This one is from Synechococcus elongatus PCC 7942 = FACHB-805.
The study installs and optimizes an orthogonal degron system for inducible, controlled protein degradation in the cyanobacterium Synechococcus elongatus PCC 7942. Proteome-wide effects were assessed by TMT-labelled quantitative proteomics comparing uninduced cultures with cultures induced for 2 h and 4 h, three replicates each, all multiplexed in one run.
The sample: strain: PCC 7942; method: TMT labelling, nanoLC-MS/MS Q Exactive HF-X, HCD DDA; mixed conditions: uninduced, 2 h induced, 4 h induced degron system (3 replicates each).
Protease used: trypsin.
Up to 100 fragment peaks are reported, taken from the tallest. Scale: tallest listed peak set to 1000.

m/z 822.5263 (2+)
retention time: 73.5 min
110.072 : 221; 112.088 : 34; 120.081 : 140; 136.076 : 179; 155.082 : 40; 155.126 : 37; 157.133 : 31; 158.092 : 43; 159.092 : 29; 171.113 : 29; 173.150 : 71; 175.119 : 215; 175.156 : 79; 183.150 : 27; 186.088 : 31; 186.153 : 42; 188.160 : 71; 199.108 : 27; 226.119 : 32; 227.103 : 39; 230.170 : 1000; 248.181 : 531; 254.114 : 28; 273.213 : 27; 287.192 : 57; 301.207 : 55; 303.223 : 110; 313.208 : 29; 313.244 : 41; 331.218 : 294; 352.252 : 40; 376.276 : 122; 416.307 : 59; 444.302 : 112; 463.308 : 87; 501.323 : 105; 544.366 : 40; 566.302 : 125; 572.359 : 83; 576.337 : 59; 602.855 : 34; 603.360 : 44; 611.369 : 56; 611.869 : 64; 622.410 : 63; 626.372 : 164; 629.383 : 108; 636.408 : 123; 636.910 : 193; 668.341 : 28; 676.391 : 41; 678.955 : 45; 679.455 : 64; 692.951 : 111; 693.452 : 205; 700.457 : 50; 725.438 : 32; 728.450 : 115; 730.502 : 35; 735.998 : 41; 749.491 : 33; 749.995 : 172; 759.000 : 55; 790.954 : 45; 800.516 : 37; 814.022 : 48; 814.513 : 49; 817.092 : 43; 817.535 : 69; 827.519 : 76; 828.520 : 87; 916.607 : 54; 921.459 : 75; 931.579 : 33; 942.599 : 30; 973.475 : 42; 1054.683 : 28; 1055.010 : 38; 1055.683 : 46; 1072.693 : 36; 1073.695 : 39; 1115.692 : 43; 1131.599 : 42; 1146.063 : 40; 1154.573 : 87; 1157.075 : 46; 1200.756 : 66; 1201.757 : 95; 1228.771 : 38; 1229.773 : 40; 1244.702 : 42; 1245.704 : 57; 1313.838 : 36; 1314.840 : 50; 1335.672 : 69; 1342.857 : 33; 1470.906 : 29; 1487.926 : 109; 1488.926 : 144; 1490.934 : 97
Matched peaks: 730.502 y4, 817.535 y5 +S, 916.607 y6 +V, 1072.693 y8 +GV, 1200.756 y10 +GA, 1313.838 y11 +I, 331.218 b1 +[TMT6plex]-T, 444.302 b2 +I, 501.323 b3 +G, 572.359 b4 +A, 629.383 b5 +G, 728.450 b6 +V, 827.519 b7 +V, 636.408 b9^2+ +SK[TMT6plex], 692.951 b10^2+ +I, 749.491 b11^2+ +L, 800.516 y5-NH3, 1054.683 y8-H2O, 611.369 b5-H2O, 303.223 a1, 416.307 a2, 544.366 a4, 700.457 a6, 814.022 precursor-NH3^2+, 186.088 int. GAG, 230.170 whole tag, 1073.695 y8 isotope, 1201.757 y10 isotope, 1314.840 y11 isotope
Leading candidate: [TMT6plex]-TIGAGVVSK[TMT6plex]ILQ [99%]
Mods: a TMT 6/10/11-plex tag on the N-terminus and a TMT 6/10/11-plex tag on K9 | Elemental formula: C69[13C]8H136N16[15N]2O20 | Intensity explained: 37% | Bond coverage: 11 of 11 | Source protein: Elongation factor Tu (tuf, P33171) | Position in protein: 398-409 | Organism: Synechococcus elongatus | Measured neutral mass: 1643.038 Da | Order not shown by the fragments: none